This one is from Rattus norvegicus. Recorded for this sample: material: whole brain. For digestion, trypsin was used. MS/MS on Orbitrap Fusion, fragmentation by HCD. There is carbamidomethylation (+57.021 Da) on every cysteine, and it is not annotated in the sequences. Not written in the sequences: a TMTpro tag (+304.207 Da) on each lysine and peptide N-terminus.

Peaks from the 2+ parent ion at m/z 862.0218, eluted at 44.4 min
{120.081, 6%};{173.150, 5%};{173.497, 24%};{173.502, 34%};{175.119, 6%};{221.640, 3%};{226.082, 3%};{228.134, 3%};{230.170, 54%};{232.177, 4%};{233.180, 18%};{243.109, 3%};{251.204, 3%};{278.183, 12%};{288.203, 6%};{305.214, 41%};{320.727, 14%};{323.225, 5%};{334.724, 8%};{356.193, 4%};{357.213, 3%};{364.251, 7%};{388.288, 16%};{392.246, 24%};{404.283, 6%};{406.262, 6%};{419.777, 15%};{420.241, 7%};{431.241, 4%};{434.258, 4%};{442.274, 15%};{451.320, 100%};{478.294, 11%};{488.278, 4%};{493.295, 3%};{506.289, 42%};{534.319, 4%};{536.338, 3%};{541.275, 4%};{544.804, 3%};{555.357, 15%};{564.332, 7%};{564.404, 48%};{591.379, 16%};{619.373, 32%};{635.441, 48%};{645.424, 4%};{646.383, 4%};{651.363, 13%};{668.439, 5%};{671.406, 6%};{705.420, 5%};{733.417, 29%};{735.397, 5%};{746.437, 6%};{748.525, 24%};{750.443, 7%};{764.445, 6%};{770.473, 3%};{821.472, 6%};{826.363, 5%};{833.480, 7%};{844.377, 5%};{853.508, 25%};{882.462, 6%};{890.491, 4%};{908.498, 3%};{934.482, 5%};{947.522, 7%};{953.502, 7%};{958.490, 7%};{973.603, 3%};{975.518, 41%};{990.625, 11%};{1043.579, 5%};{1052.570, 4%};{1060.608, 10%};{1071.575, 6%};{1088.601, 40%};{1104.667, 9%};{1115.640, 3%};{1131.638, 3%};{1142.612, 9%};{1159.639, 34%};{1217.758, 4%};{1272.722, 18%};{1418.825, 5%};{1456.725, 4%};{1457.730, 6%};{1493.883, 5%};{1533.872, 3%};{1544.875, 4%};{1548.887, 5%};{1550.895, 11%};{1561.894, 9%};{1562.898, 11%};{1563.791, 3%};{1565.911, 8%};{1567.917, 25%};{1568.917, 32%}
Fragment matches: y1 +K at 451.320, y2 +L at 564.404, y3 +A at 635.441, y4 +L at 748.525, y6 +QN at 990.625, y7 +N at 1104.667, y8 +L at 1217.758, b1 +S at 392.246, b2 +N at 506.289, b3 +L at 619.373, b4 +N at 733.417, b6 +QN at 975.518, b7 +L at 1088.601, b8 +A at 1159.639, b9 +L at 1272.722, y6-NH3 at 973.603, b2-H2O at 488.278, b6-NH3 at 958.490, b7-NH3 at 1071.575, b8-NH3 at 1142.612, a1 at 364.251, a2 at 478.294, a3 at 591.379, a4 at 705.420, a6 at 947.522, a7 at 1060.608, a8 at 1131.638, precursor-NH3^2+ at 853.508, int NL at 228.134, int NQ at 243.109, int LNQ at 356.193, cleaved tag at 305.214
Candidates:
1) SNLNQNLALK [0.99]
Modifications: only the fixed ones; Elemental formula: C63[13C]14H133N17[15N]4O22; Theoretical neutral mass: 1722.0285 Da; Explained intensity: 54%; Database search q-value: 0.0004; Precursor neutral mass: 1722.029 Da; Order not shown by the fragments: Q5-N6